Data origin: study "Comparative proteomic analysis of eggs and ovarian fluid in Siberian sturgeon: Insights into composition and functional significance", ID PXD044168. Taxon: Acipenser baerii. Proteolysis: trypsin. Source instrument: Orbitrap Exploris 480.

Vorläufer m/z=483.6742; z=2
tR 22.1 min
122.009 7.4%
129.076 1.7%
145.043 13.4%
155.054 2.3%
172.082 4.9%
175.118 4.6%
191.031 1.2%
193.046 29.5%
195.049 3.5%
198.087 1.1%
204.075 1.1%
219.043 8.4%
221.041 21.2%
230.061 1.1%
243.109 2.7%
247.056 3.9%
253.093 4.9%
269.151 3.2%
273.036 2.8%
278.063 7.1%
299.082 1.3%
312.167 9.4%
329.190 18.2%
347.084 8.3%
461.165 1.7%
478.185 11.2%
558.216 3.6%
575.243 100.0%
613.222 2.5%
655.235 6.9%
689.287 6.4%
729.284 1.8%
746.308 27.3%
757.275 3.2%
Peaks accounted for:
mz,ion
175.118,y1 +R
329.190,y3 +PG
478.185,y4 +C[Methylthio]
575.243,y5 +P
689.287,y6 +N
746.308,y7 +G
221.041,b2 +C[Methylthio]A
278.063,b3 +G
312.167,y3-NH3
461.165,y4-NH3
558.216,y5-NH3
729.284,y7-NH3
122.009,a1
193.046,a2
243.109,int. AGN
247.056,int. PC[Methylthio]
Candidate: C[Methylthio]AGNPC[Methylthio]PGR
Match confidence: 99%
Theoretical neutral mass: 965.3340 Da
Precursor mass error: -0.1 ppm
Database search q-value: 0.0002
Observed mass: 965.334 Da
Stretches of unproven order: C1-A2, P7-G8